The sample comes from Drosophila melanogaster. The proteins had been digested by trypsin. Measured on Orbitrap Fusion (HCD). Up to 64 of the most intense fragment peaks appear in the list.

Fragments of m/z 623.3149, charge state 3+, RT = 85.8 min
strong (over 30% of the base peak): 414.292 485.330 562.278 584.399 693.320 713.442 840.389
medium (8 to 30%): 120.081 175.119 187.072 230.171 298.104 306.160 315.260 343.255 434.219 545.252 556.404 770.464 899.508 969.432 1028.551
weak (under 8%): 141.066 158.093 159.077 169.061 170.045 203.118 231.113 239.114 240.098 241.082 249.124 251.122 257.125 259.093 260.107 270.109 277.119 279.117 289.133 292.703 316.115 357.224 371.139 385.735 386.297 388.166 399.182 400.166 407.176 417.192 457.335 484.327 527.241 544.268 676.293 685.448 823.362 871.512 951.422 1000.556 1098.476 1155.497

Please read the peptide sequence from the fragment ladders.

The precursor sits at m/z 623.3149 with charge 3+, so the neutral mass is 1866.923 Da.

Reading from the C-terminal end, the y series starts at water plus a proton (19.018):
y1 175.119: +156.101 = R
y2 306.160: +131.041 = M
y3 434.219: +128.059 = Q
y4 562.278: +128.059 = Q
y5 693.320: +131.042 = M
y6 840.389: +147.069 = F
y7 969.432: +129.043 = E
y8 1098.476: +129.044 = E
y9 1155.497: +57.021 = G
Delta mass, final y ion to intact peptide (MH+): 712.43 = residues left unassigned

b series read N-terminus first; origin at a proton (1.007):
b1 343.255: +342.248 = L/I with the terminal +229.16
b2 414.292: +71.037 = A
b3 485.330: +71.038 = A
b4 584.399: +99.069 = V
b5 713.442: +129.043 = E
b6 770.464: +57.022 = G
b7 899.508: +129.044 = E
b8 1028.551: +129.043 = E

Peptide: (tmt)-IAAVEGEEFMQQMR | calculated mass: 1866.917 Da. The masses do not tell L from I, so that choice is not read from the ladders.

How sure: 99%
Assignments: 120.081 -> imm(F), 158.093 -> y1-NH3, 159.077 -> internal EG-CO, 169.061 -> internal EG-H2O, 175.119 -> y1, 187.072 -> internal EG, 230.171 -> cleaved tag, 241.082 -> internal EE-H2O, 249.124 -> internal EF-CO, 251.122 -> internal FM-CO, 257.125 -> internal QQ, 259.093 -> internal EE, 260.107 -> internal MQ, 277.119 -> internal EF, 279.117 -> internal FM, 289.133 -> y2-NH3, 298.104 -> internal EGE-H2O, 306.160 -> y2, 315.260 -> a1, 316.115 -> internal EGE, 343.255 -> b1, 386.297 -> a2, 388.166 -> internal MQQ, 407.176 -> internal FMQ, 414.292 -> b2, 417.192 -> y3-NH3, 434.219 -> y3, 457.335 -> a3, 485.330 -> b3, 544.268 -> y4-H2O, 545.252 -> y4-NH3, 556.404 -> a4, 562.278 -> y4, 584.399 -> b4, 676.293 -> y5-NH3, 685.448 -> a5, 693.320 -> y5, 713.442 -> b5, 770.464 -> b6, 823.362 -> y6-NH3, 840.389 -> y6, 871.512 -> a7, 899.508 -> b7, 951.422 -> y7-H2O, 969.432 -> y7, 1000.556 -> a8, 1028.551 -> b8, 1098.476 -> y8, 1155.497 -> y9